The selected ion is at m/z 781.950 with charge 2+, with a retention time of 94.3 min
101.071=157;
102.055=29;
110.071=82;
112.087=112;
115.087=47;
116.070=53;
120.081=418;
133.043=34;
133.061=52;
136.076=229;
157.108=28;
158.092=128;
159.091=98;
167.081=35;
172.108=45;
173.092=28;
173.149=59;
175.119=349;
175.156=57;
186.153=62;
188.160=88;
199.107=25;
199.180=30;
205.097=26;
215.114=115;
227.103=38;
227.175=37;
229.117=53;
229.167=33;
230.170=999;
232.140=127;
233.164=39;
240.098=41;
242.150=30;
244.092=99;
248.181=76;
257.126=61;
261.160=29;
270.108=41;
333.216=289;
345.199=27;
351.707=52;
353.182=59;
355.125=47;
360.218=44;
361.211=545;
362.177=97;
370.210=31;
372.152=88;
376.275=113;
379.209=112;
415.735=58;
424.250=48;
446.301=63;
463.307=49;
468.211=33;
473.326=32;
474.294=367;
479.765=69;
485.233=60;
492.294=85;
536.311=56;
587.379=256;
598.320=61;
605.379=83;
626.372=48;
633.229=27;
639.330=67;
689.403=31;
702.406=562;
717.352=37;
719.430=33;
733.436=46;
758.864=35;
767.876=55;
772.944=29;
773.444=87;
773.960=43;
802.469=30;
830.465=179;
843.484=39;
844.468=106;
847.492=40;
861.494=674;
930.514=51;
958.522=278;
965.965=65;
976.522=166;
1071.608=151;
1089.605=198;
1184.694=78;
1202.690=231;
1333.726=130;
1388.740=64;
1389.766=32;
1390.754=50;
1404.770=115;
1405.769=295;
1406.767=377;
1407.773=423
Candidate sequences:
  [+229.1629]-MLLDQQLLFGR	confident
Modifications: a TMT 6/10/11-plex tag on the N-terminus | Neutral mass: 1561.885 Da
Fragment assignments:
175.119 y1+ +R
232.140 y2+ +G
379.209 y3+ +F
492.294 y4+ +L
605.379 y5+ +L
733.436 y6+ +Q
861.494 y7+ +Q
976.522 y8+ +D
1089.605 y9+ +L
1202.690 y10+ +L
361.211 b1+ +[+229.1629]-M
474.294 b2+ +L
587.379 b3+ +L
702.406 b4+ +D
830.465 b5+ +Q
958.522 b6+ +Q
1071.608 b7+ +L
1184.694 b8+ +L
157.108 y1-H2O+
158.092 y1-NH3+
215.114 y2-NH3+
844.468 y7-NH3+
333.216 a1+
446.301 a2+
802.469 a5+
772.944 precursor-H2O++
773.444 precursor-NH3++
199.180 int. LL-CO
205.097 int. FG
227.175 int. LL
229.117 int. LD
233.164 int. LF-CO
242.150 int. QL
244.092 int. DQ
257.126 int. QQ
261.160 int. LF
370.210 int. QQL
372.152 int. DQQ
485.233 int. LDQQ
101.071 imm Q
112.087 imm R-NH3
120.081 imm F
230.170 tag ion

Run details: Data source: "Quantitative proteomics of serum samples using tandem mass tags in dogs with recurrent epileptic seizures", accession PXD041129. Sample source (organism): Canis lupus. Sample details: material: serum. Digestion: trypsin. Instrument of acquisition: Q Exactive.